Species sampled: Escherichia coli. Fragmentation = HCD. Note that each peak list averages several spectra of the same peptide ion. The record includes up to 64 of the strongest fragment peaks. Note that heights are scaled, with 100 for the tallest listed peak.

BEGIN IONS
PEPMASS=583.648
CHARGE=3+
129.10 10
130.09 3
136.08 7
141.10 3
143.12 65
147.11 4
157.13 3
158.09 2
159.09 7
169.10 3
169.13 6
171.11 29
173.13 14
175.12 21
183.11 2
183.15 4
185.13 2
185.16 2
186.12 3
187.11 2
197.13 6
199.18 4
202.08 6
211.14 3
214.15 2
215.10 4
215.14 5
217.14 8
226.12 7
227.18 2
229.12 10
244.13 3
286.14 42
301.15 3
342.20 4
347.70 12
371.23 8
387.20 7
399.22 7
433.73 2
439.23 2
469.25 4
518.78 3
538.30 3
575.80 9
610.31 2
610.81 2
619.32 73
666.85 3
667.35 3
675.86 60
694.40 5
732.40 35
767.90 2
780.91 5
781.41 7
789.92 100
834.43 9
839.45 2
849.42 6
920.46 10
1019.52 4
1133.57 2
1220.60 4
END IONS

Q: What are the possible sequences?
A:
  AVDLISNVAGDRVTYR (prob. 99%)

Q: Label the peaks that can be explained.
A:
mz,ion
175.12,y_1
439.23,y_3
538.30,y_4
694.40,y_5
347.70,y_5^2+
433.73,y_7^2+
469.25,y_8^2+
518.78,y_9^2+
575.80,y_10^2+
619.32,y_11^2+
675.86,y_12^2+
732.40,y_13^2+
789.92,y_14^2+
839.45,y_15^2+
171.11,b_2
286.14,b_3
399.22,b_4
158.09,y_1-17
849.42,y_7-17
920.46,y_8-17
1019.52,y_9-17
1133.57,y_10-17
1220.60,y_11-17
610.31,y_11-18^2+
610.81,y_11-17^2+
666.85,y_12-18^2+
667.35,y_12-17^2+
780.91,y_14-18^2+
781.41,y_14-17^2+
143.12,a_2
371.23,a_4
187.11,int. VD-28
199.18,int. LI-28
202.08,int. SN
215.10,int. VD
227.18,int. LI
229.12,int. DL
301.15,int. SNV
342.20,int. DLI
136.08,imm(Y)

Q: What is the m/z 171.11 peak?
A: The annotation at m/z 171.11 is b_2, which stands for the first 2 residues (AV), charge 1+.

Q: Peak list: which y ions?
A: y1, y3, y4, y5, y7, y8, y9, y10, y11, y12, y13, y14 and y15.